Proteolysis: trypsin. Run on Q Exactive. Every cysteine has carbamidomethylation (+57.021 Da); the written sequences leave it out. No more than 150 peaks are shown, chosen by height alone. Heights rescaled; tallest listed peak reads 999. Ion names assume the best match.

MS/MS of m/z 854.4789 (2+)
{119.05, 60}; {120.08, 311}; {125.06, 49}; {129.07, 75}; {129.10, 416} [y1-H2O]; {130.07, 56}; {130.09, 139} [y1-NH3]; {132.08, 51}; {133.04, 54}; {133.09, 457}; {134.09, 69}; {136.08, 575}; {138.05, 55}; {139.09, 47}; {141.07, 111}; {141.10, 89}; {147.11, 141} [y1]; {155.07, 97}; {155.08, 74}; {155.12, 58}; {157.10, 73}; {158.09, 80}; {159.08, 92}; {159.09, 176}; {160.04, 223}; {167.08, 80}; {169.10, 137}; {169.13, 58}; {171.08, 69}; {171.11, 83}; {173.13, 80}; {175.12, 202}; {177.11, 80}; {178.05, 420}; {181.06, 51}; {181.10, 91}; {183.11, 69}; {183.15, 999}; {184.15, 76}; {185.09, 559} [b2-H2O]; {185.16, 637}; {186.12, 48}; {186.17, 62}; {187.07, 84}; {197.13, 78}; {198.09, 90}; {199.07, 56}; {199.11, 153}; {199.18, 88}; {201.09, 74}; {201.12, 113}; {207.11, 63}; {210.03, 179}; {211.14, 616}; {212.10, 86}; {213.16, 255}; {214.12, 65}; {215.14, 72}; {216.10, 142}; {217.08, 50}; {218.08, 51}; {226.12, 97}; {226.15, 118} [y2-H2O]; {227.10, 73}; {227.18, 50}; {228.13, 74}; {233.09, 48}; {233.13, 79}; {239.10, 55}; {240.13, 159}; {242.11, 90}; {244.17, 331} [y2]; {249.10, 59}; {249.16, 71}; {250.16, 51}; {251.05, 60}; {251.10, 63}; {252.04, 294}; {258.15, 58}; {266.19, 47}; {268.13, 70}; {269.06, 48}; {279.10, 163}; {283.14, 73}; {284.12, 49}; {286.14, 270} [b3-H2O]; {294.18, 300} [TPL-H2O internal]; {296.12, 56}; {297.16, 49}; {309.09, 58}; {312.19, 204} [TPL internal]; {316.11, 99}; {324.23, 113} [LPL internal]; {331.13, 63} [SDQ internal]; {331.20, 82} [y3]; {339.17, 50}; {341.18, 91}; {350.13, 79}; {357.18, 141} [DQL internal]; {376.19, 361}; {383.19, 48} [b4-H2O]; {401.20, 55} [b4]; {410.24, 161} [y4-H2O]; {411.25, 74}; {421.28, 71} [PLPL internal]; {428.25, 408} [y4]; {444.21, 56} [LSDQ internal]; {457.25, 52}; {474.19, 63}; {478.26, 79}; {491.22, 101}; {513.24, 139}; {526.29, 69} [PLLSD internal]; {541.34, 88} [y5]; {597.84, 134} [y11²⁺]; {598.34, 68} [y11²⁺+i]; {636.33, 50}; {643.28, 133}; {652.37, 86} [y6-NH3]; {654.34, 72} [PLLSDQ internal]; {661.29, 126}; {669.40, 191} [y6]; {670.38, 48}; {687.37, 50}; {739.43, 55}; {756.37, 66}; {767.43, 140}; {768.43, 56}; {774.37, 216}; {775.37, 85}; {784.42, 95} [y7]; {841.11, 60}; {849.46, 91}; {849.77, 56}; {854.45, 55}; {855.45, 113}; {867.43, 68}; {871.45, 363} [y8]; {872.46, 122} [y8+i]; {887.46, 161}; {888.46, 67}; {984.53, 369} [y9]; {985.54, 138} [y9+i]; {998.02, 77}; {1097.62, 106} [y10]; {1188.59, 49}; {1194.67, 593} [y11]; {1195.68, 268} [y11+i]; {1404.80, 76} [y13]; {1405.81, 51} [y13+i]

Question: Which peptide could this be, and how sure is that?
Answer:
1. TTTPLPLLSDQLPSPK (confidence 99%)

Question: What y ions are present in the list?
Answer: y1, y2, y3, y4, y5, y6, y7, y8, y9, y10, y11 and y13.